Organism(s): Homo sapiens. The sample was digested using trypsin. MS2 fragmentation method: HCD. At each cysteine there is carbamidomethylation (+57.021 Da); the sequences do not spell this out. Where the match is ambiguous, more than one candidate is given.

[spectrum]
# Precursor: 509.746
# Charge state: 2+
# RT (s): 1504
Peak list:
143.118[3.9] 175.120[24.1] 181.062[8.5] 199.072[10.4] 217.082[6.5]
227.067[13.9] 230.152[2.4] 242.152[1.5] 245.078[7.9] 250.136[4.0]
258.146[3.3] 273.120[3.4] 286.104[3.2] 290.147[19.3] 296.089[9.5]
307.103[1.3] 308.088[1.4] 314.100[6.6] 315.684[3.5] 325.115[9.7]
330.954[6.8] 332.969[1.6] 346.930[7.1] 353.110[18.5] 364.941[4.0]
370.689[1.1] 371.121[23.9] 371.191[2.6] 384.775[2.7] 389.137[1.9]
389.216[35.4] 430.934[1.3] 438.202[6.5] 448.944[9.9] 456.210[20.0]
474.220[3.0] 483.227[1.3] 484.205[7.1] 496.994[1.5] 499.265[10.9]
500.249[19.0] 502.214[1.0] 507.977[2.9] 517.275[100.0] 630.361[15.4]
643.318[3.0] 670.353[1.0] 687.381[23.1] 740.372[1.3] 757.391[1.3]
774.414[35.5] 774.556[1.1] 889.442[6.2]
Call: EDSGIQVDR, probability 0.99
Formula: C40H67N13O18
Theoretical neutral mass: 1017.4727 Da
Matched intensity: 72%
Backbone bonds with an ion: 8 of 8
Source protein: Gamma-tubulin complex component 5 (TUBGCP5, Q96RT8)
Observed mass: 1017.477 Da
Order not fixed by the main ion series: none
Labelled peaks:
- y1, 175.120
- a2, 217.082
- b2-H2O, 227.067
- int(IQ), 242.152
- b2, 245.078
- y4-H2O++, 250.136
- int(SGI), 258.146
- y2-NH3, 273.120
- y2, 290.147
- b3-H2O, 314.100
- y5++, 315.684
- b4-H2O, 371.121
- y3, 389.216
- a5, 474.220
- b5-H2O, 484.205
- y4-H2O, 499.265
- y4-NH3, 500.249
- b5, 502.214
- y4, 517.275
- y5, 630.361
- y6-NH3, 670.353
- y6, 687.381
- y7-NH3, 757.391
- y7, 774.414
- y8, 889.442